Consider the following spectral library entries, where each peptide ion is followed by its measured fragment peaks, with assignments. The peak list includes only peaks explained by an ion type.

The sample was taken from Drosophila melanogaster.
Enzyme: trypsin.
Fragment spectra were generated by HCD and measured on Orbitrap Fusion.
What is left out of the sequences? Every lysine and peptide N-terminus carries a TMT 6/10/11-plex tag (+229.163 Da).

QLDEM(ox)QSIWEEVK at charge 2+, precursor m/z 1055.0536
- 230.170: 100 "whole tag"
- 376.275: 61 "y1"
- 586.340: 52 "b3"
- 1023.051: 46 "parent-CH4SO 2+"
- 358.229: 39 "b1"
- 919.508: 32 "y5"
- 475.344: 31 "y2"
- 715.383: 23 "b4"
- 604.386: 20 "y3"
- 330.234: 18 "a1"
- 1013.509: 17 "b7-CH4SO"
- 733.429: 16 "y4"
- 471.313: 15 "b2"
- 1119.624: 13 "y7"
- 926.478: 12 "b6-CH4SO"
- 687.388: 12 "a4"
- 1126.593: 11 "b8-CH4SO"
- 798.419: 10 "b5-CH4SO"
- 1032.593: 8 "y6"
- 443.318: 6 "a2"
- 1077.505: 6 "b7"
- 1330.720: 6 "y9-CH4SO"
- 1459.760: 6 "y10-CH4SO"
- 1247.682: 5 "y8"
- 1312.666: 5 "b9-CH4SO"
- 1570.759: 5 "b11-CH4SO"
- 1441.717: 4 "b10-CH4SO"
- 159.092: 4 "W immonium"
- 1687.872: 4 "y12-CH4SO"
- 558.345: 4 "a3"
- 862.417: 4 "b5"
- 990.475: 3 "b6"
- 445.172: 3 "int WEE"
Estimated confidence: 0.99

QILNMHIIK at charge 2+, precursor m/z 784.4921
- 230.171: 100 "whole tag"
- 358.230: 52 "b1"
- 376.277: 36 "y1"
- 489.363: 36 "y2"
- 471.315: 27 "b2"
- 698.444: 23 "b4"
- 602.448: 17 "y3"
- 330.235: 17 "a1"
- 829.486: 15 "b5"
- 584.401: 14 "b3"
- 739.508: 12 "y4"
- 966.546: 11 "b6"
- 443.320: 8 "a2"
- 496.236: 5 "int LNMH"
- 483.776: 4 "b6 2+"
- 383.151: 4 "int NMH"
- 938.551: 4 "a6"
Estimated confidence: 0.99

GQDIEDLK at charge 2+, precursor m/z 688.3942
- 887.429: 100 "b6"
- 530.276: 96 "b3"
- 230.170: 94 "whole tag"
- 489.359: 89 "y2"
- 376.275: 42 "y1"
- 846.512: 36 "y5"
- 772.403: 22 "b5"
- 604.385: 21 "y3"
- 733.428: 21 "y4"
- 643.360: 18 "b4"
- 1000.513: 17 "b7"
- 415.249: 15 "b2"
- 287.191: 14 "b1"
- 961.540: 10 "y6"
- 387.254: 9 "a2"
- 679.388: 9 "parent-H2O 2+"
- 744.408: 6 "a5"
- 259.196: 5 "a1"
- 972.520: 4 "a7"
- 1089.596: 3 "y7"
- 615.365: 3 "a4"
- 715.417: 2 "y4-H2O"
Estimated confidence: 0.99

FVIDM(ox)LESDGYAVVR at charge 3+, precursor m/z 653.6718
- 704.416: 100 "b4"
- 664.376: 45 "y6"
- 866.435: 40 "y8"
- 476.306: 27 "b2"
- 995.477: 23 "y9"
- 779.403: 18 "y7"
- 589.389: 18 "b3"
- 851.451: 17 "b5"
- 175.119: 13 "y1"
- 444.291: 12 "y4"
- 977.466: 11 "y9-H2O"
- 377.237: 10 "b1"
- 230.169: 9 "whole tag"
- 607.354: 8 "y5"
- 263.069: 8 "int DM(ox)"
- 787.454: 7 "b5-CH4SO"
- 136.075: 7 "Y immonium"
- 257.160: 6 "y2-NH3"
- 1108.560: 6 "y10"
- 274.187: 6 "y2"
- 448.310: 5 "a2"
- 376.152: 5 "int IDM(ox)"
- 373.254: 4 "y3"
- 292.128: 4 "int GYA"
- 243.133: 4 "int LE"
- 229.117: 4 "int ID"
- 349.242: 3 "a1"
- 120.080: 3 "F immonium"
- 336.118: 3 "int DGY"
- 848.426: 3 "y8-H2O"
- 407.154: 3 "int DGYA"
- 215.138: 3 "int LE-CO"
- 561.393: 1 "a3"
Estimated confidence: 0.99

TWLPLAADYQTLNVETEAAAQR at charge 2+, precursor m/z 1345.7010
- 517.296: 100 "b2"
- 630.380: 66 "b3"
- 331.217: 58 "b1"
- 602.385: 36 "a3"
- 230.170: 30 "whole tag"
- 1594.784: 30 "y14 M+1"
- 489.301: 25 "a2"
- 1593.783: 20 "y14"
- 516.288: 17 "y5"
- 303.222: 15 "a1"
- 499.285: 15 "b2-H2O"
- 746.377: 14 "y7"
- 840.517: 12 "b5"
- 175.119: 12 "y1"
- 911.554: 10 "b6"
- 468.244: 8 "int PLAAD"
- 1097.615: 8 "b8"
- 1088.529: 7 "y10"
- 974.491: 7 "y9"
- 1303.662: 7 "y12 M+1"
- 1779.847: 6 "y16"
- 1302.661: 6 "y12"
- 211.144: 6 "int LP"
- 1851.883: 5 "y17 M+1"
- 1709.809: 5 "y15 M+1"
- 1201.612: 5 "y11"
- 982.591: 5 "b7"
- 374.214: 5 "y3"
- 727.433: 5 "b4"
- 875.420: 5 "y8"
- 812.523: 5 "a5"
- 282.180: 5 "int PLA"
- 183.149: 4 "int LP-CO"
- 1708.804: 4 "y15"
- 1850.875: 4 "y17"
- 645.328: 3 "y6"
- 1071.506: 3 "y10-NH3"
- 612.369: 2 "b3-H2O"
- 286.150: 2 "y2-NH3"
- 1260.679: 2 "b9"
- 136.075: 2 "Y immonium"
- 292.129: 2 "int YQ"
- 353.217: 2 "int PLAA"
- 883.557: 2 "a6"
- 445.250: 1 "y4"
Estimated confidence: 0.99

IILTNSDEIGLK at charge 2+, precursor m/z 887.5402
- 230.170: 100 "whole tag"
- 343.253: 72 "b1"
- 456.337: 54 "b2"
- 546.380: 43 "y3"
- 376.275: 42 "y1"
- 315.258: 40 "a1"
- 569.421: 30 "b3"
- 788.506: 20 "y5"
- 659.464: 17 "y4"
- 986.570: 16 "b7"
- 1115.612: 14 "b8"
- 1205.654: 14 "y9"
- 670.469: 13 "b4"
- 1319.741: 12 "y10 M+1"
- 489.358: 12 "y2"
- 1432.824: 9 "y11 M+1"
- 1104.607: 9 "y8"
- 1318.738: 9 "y10"
- 428.342: 9 "a2"
- 990.565: 9 "y7"
- 879.529: 7 "parent-NH3 2+ M+1"
- 1431.821: 7 "y11"
- 1229.699: 7 "b9 M+1"
- 784.512: 6 "b5"
- 1286.719: 6 "b10 M+1"
- 903.533: 6 "y6"
- 879.031: 6 "parent-NH3 2+"
- 770.495: 6 "y5-H2O"
- 1228.696: 5 "b9"
- 1285.718: 4 "b10"
- 652.458: 3 "b4-H2O"
- 541.426: 3 "a3"
- 871.543: 3 "b6"
- 1399.802: 3 "b11 M+1"
- 1398.799: 2 "b11"
- 878.533: 2 "parent-H2O 2+"
- 766.501: 2 "b5-H2O"
- 756.517: 2 "a5"
- 642.475: 2 "a4"
- 1098.589: 2 "b8-NH3"
- 227.175: 2 "int IL"
- 843.548: 2 "a6"
Estimated confidence: 0.99